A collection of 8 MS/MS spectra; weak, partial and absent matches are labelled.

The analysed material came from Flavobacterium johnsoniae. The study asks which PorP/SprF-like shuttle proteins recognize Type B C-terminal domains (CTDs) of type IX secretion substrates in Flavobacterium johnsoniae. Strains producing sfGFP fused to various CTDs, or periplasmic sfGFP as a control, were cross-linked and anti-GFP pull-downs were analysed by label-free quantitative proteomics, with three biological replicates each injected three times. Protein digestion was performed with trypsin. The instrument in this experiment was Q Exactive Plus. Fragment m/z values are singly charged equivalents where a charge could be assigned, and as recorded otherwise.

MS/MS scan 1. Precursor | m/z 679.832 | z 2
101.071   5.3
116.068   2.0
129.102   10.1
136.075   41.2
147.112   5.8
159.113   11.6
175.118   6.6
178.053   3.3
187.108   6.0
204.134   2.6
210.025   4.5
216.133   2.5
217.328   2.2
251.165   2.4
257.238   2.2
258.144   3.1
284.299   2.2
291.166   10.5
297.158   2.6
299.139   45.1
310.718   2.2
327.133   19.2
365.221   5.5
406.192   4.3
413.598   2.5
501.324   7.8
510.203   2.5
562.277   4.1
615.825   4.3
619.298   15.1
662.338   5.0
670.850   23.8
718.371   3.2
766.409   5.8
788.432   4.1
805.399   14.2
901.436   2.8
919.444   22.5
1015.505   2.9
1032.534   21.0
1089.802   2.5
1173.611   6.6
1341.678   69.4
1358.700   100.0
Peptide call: YYINSVGGVD(cam)SK - 0.65 or none of these - 0.35
Measured neutral mass: 1357.649 Da
What each peak is:
101.071   5.3 [?]
116.068   2.0 [?]
129.102   10.1 [y1-H2O]
136.075   41.2 [immonium Y]
147.112   5.8 [y1]
159.113   11.6 [?]
175.118   6.6 [?]
178.053   3.3 [?]
187.108   6.0 [?]
204.134   2.6 [?]
210.025   4.5 [?]
216.133   2.5 [y2-H2O]
217.328   2.2 [?]
251.165   2.4 [?]
257.238   2.2 [?]
258.144   3.1 [?]
284.299   2.2 [?]
291.166   10.5 [?]
297.158   2.6 [?]
299.139   45.1 [a2]
310.718   2.2 [?]
327.133   19.2 [b2]
365.221   5.5 [?]
406.192   4.3 [y3]
413.598   2.5 [?]
501.324   7.8 [?]
510.203   2.5 [?]
562.277   4.1 [y5]
615.825   4.3 [?]
619.298   15.1 [y6]
662.338   5.0 [?]
670.850   23.8 [?]
718.371   3.2 [y7]
766.409   5.8 [?]
788.432   4.1 [?]
805.399   14.2 [y8]
901.436   2.8 [y9-H2O]
919.444   22.5 [y9]
1015.505   2.9 [y10-NH3]
1032.534   21.0 [y10]
1089.802   2.5 [?]
1173.611   6.6 [?]
1341.678   69.4 [?]
1358.700   100.0 [?]

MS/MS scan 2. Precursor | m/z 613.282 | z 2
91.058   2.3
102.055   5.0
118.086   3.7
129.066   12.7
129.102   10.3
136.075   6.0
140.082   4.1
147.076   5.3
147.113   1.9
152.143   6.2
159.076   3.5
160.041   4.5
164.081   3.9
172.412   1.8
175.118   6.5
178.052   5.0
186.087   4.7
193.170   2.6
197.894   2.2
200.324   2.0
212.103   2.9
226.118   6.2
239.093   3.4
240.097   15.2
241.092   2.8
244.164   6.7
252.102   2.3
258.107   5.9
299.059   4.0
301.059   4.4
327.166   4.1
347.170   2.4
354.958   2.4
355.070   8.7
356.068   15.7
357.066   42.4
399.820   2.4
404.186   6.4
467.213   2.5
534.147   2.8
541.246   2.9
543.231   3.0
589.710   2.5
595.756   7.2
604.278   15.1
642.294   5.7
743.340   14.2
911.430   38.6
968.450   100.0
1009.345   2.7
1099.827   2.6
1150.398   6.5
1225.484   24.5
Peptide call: EQPQTTHGD(cam)R - 0.70 or none of these - 0.30
Measured neutral mass: 1224.549 Da
What each peak is:
91.058   2.3 [?]
102.055   5.0 [a1]
118.086   3.7 [?]
129.066   12.7 [?]
129.102   10.3 [?]
136.075   6.0 [?]
140.082   4.1 [?]
147.076   5.3 [?]
147.113   1.9 [?]
152.143   6.2 [?]
159.076   3.5 [?]
160.041   4.5 [?]
164.081   3.9 [?]
172.412   1.8 [?]
175.118   6.5 [y1]
178.052   5.0 [?]
186.087   4.7 [?]
193.170   2.6 [?]
197.894   2.2 [?]
200.324   2.0 [?]
212.103   2.9 [?]
226.118   6.2 [?]
239.093   3.4 [?]
240.097   15.2 [b2-H2O]
241.092   2.8 [?]
244.164   6.7 [?]
252.102   2.3 [?]
258.107   5.9 [b2]
299.059   4.0 [?]
301.059   4.4 [?]
327.166   4.1 [a3]
347.170   2.4 [y2]
354.958   2.4 [?]
355.070   8.7 [?]
356.068   15.7 [?]
357.066   42.4 [?]
399.820   2.4 [?]
404.186   6.4 [y3]
467.213   2.5 [?]
534.147   2.8 [?]
541.246   2.9 [y4]
543.231   3.0 [?]
589.710   2.5 [?]
595.756   7.2 [?]
604.278   15.1 [precursor-H2O(2+)]
642.294   5.7 [y5]
743.340   14.2 [y6]
911.430   38.6 [?]
968.450   100.0 [y8]
1009.345   2.7 [?]
1099.827   2.6 [?]
1150.398   6.5 [?]
1225.484   24.5 [?]

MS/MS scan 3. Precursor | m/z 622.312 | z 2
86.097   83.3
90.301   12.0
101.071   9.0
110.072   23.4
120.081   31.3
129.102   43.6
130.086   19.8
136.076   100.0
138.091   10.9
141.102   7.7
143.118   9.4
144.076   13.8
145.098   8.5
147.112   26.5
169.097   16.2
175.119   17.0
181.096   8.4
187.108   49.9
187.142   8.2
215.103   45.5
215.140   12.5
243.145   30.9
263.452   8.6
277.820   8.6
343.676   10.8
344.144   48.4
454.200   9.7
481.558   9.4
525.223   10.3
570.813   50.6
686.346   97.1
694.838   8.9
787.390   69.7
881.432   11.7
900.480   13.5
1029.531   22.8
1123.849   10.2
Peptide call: DVEITPE(cam)EVR - 0.35 or DVEITPEE(cam)VR - 0.35 or none of these - 0.30
Measured neutral mass: 1242.609 Da
What each peak is for the leading candidate:
86.097   83.3 [immonium L/I]
90.301   12.0 [?]
101.071   9.0 [?]
110.072   23.4 [?]
120.081   31.3 [?]
129.102   43.6 [?]
130.086   19.8 [?]
136.076   100.0 [?]
138.091   10.9 [?]
141.102   7.7 [?]
143.118   9.4 [?]
144.076   13.8 [?]
145.098   8.5 [?]
147.112   26.5 [?]
169.097   16.2 [?]
175.119   17.0 [y1]
181.096   8.4 [?]
187.108   49.9 [a2]
187.142   8.2 [int. IT-CO]
215.103   45.5 [b2]
215.140   12.5 [int. IT]
243.145   30.9 [?]
263.452   8.6 [?]
277.820   8.6 [?]
343.676   10.8 [y5(2+)]
344.144   48.4 [b3]
454.200   9.7 [?]
481.558   9.4 [?]
525.223   10.3 [?]
570.813   50.6 [?]
686.346   97.1 [y5]
694.838   8.9 [?]
787.390   69.7 [y6]
881.432   11.7 [?]
900.480   13.5 [y7]
1029.531   22.8 [y8]
1123.849   10.2 [?]

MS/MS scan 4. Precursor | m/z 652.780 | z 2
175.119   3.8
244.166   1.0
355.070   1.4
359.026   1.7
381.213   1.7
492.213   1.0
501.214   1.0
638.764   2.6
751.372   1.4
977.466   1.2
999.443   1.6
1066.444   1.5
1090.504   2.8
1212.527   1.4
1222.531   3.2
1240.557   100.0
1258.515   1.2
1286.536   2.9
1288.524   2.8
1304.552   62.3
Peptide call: SAM(ox)PEGYVQER with a sodium ion in place of a proton (+21.982 Da); the site is not settled - 0.30 or none of these - 0.70
Measured neutral mass: 1303.545 Da
What each peak is:
175.119   3.8 [y1]
244.166   1.0 [?]
355.070   1.4 [?]
359.026   1.7 [?]
381.213   1.7 [?]
492.213   1.0 [?]
501.214   1.0 [?]
638.764   2.6 [?]
751.372   1.4 [y6]
977.466   1.2 [?]
999.443   1.6 [y8]
1066.444   1.5 [b10-CH4SO]
1090.504   2.8 [?]
1212.527   1.4 [?]
1222.531   3.2 [?]
1240.557   100.0 [?]
1258.515   1.2 [?]
1286.536   2.9 [?]
1288.524   2.8 [?]
1304.552   62.3 [precursor]

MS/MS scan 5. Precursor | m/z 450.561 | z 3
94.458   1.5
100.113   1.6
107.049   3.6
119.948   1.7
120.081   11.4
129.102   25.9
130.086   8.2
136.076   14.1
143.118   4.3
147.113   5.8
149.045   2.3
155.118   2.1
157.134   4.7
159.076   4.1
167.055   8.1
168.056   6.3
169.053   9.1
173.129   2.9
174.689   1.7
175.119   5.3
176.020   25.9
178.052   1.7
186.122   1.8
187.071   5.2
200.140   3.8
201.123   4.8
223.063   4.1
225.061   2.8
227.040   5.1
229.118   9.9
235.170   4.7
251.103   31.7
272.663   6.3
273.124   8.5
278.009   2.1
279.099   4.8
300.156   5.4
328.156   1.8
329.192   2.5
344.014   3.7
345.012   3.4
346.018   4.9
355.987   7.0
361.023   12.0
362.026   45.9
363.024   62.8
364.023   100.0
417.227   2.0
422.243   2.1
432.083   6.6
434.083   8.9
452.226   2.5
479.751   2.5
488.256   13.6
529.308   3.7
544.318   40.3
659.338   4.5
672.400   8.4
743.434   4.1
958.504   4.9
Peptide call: DYIDALDPSK(cam)R - 0.70 or none of these - 0.30
Measured neutral mass: 1348.661 Da
What each peak is:
94.458   1.5 [?]
100.113   1.6 [?]
107.049   3.6 [?]
119.948   1.7 [?]
120.081   11.4 [?]
129.102   25.9 [?]
130.086   8.2 [?]
136.076   14.1 [immonium Y]
143.118   4.3 [?]
147.113   5.8 [?]
149.045   2.3 [?]
155.118   2.1 [?]
157.134   4.7 [?]
159.076   4.1 [?]
167.055   8.1 [?]
168.056   6.3 [?]
169.053   9.1 [?]
173.129   2.9 [?]
174.689   1.7 [?]
175.119   5.3 [y1]
176.020   25.9 [?]
178.052   1.7 [?]
186.122   1.8 [?]
187.071   5.2 [?]
200.140   3.8 [?]
201.123   4.8 [?]
223.063   4.1 [?]
225.061   2.8 [?]
227.040   5.1 [?]
229.118   9.9 [?]
235.170   4.7 [?]
251.103   31.7 [a2]
272.663   6.3 [y4(2+)]
273.124   8.5 [?]
278.009   2.1 [?]
279.099   4.8 [b2]
300.156   5.4 [?]
328.156   1.8 [?]
329.192   2.5 [?]
344.014   3.7 [?]
345.012   3.4 [?]
346.018   4.9 [?]
355.987   7.0 [?]
361.023   12.0 [?]
362.026   45.9 [?]
363.024   62.8 [?]
364.023   100.0 [?]
417.227   2.0 [?]
422.243   2.1 [y7(2+)]
432.083   6.6 [?]
434.083   8.9 [?]
452.226   2.5 [?]
479.751   2.5 [y8(2+)]
488.256   13.6 [?]
529.308   3.7 [?]
544.318   40.3 [y4]
659.338   4.5 [y5]
672.400   8.4 [?]
743.434   4.1 [?]
958.504   4.9 [y8]

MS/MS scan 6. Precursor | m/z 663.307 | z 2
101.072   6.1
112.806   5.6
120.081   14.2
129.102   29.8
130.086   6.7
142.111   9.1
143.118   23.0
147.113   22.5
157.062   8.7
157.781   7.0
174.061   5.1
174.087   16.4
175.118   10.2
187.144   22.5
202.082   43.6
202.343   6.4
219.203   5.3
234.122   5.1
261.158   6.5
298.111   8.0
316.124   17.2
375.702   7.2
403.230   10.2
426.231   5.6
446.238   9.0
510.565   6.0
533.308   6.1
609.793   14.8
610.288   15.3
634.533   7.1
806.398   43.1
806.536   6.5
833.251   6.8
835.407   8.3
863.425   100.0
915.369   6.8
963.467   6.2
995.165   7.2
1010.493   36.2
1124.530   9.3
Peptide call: NSNFGGSTSAIS(fo)R - 0.45 or NSNFGGS(fo)TSAISR - 0.30 or NSNFGGST(fo)SAISR - 0.10 or none of these - 0.15
Measured neutral mass: 1324.599 Da
What each peak is for the leading candidate:
101.072   6.1 [?]
112.806   5.6 [?]
120.081   14.2 [immonium F]
129.102   29.8 [?]
130.086   6.7 [?]
142.111   9.1 [?]
143.118   23.0 [?]
147.113   22.5 [?]
157.062   8.7 [?]
157.781   7.0 [?]
174.061   5.1 [?]
174.087   16.4 [a2]
175.118   10.2 [y1]
187.144   22.5 [?]
202.082   43.6 [b2]
202.343   6.4 [?]
219.203   5.3 [?]
234.122   5.1 [?]
261.158   6.5 [?]
298.111   8.0 [b3-H2O]
316.124   17.2 [b3]
375.702   7.2 [?]
403.230   10.2 [y3]
426.231   5.6 [?]
446.238   9.0 [?]
510.565   6.0 [?]
533.308   6.1 [?]
609.793   14.8 [?]
610.288   15.3 [?]
634.533   7.1 [?]
806.398   43.1 [y8]
806.536   6.5 [?]
833.251   6.8 [?]
835.407   8.3 [?]
863.425   100.0 [y9]
915.369   6.8 [?]
963.467   6.2 [?]
995.165   7.2 [?]
1010.493   36.2 [y10]
1124.530   9.3 [y11]

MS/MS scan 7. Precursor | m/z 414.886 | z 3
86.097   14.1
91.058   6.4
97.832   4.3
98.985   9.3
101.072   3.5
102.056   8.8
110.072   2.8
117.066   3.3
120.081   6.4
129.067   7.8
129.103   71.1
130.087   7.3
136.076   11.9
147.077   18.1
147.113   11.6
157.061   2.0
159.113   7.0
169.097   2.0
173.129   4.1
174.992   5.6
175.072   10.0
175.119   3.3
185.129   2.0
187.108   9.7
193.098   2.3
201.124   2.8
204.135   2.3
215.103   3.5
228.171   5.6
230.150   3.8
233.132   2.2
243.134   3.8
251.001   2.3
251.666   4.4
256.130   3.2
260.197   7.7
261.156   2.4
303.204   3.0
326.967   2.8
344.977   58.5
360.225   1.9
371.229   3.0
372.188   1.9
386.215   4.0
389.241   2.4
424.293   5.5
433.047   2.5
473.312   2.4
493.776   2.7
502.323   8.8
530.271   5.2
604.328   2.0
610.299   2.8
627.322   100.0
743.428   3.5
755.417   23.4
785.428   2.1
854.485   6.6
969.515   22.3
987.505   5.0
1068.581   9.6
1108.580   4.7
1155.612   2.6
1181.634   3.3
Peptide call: no peptide assigned
Measured neutral mass: 1241.636 Da

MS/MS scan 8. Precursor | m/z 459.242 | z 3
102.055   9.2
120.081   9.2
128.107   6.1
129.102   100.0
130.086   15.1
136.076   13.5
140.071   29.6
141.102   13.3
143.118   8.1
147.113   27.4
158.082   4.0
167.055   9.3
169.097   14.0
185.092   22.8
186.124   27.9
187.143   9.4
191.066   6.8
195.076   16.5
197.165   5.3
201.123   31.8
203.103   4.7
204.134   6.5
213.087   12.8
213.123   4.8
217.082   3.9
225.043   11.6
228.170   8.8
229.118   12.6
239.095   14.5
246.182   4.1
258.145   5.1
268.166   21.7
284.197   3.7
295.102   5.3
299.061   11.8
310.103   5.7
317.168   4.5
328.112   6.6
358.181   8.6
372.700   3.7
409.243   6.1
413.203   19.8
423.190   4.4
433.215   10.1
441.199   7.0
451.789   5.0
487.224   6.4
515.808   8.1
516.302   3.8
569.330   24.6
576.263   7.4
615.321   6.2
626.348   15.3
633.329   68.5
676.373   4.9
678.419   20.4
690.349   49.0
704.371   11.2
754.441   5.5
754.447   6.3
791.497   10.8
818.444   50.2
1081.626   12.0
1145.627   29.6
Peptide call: ETDIVK(cam)PLM(ox)EK - 0.75 or none of these - 0.25
Measured neutral mass: 1374.704 Da
What each peak is:
102.055   9.2 [a1]
120.081   9.2 [?]
128.107   6.1 [?]
129.102   100.0 [y1-H2O]
130.086   15.1 [y1-NH3]
136.076   13.5 [?]
140.071   29.6 [?]
141.102   13.3 [?]
143.118   8.1 [?]
147.113   27.4 [y1]
158.082   4.0 [?]
167.055   9.3 [?]
169.097   14.0 [?]
185.092   22.8 [?]
186.124   27.9 [?]
187.143   9.4 [?]
191.066   6.8 [?]
195.076   16.5 [?]
197.165   5.3 [?]
201.123   31.8 [?]
203.103   4.7 [a2]
204.134   6.5 [?]
213.087   12.8 [b2-H2O]
213.123   4.8 [?]
217.082   3.9 [?]
225.043   11.6 [?]
228.170   8.8 [?]
229.118   12.6 [?]
239.095   14.5 [?]
246.182   4.1 [?]
258.145   5.1 [y2-H2O]
268.166   21.7 [?]
284.197   3.7 [?]
295.102   5.3 [?]
299.061   11.8 [?]
310.103   5.7 [?]
317.168   4.5 [y5(2+)]
328.112   6.6 [b3-H2O]
358.181   8.6 [int. PLM(ox)]
372.700   3.7 [?]
409.243   6.1 [?]
413.203   19.8 [?]
423.190   4.4 [y3]
433.215   10.1 [?]
441.199   7.0 [b4-H2O]
451.789   5.0 [?]
487.224   6.4 [int. PLM(ox)E]
515.808   8.1 [y8(2+)]
516.302   3.8 [?]
569.330   24.6 [y5-CH4SO]
576.263   7.4 [?]
615.321   6.2 [y5-H2O]
626.348   15.3 [?]
633.329   68.5 [y5]
676.373   4.9 [?]
678.419   20.4 [?]
690.349   49.0 [?]
704.371   11.2 [?]
754.441   5.5 [?]
754.447   6.3 [y6-CH4SO]
791.497   10.8 [?]
818.444   50.2 [y6]
1081.626   12.0 [y9-CH4SO]
1145.627   29.6 [y9]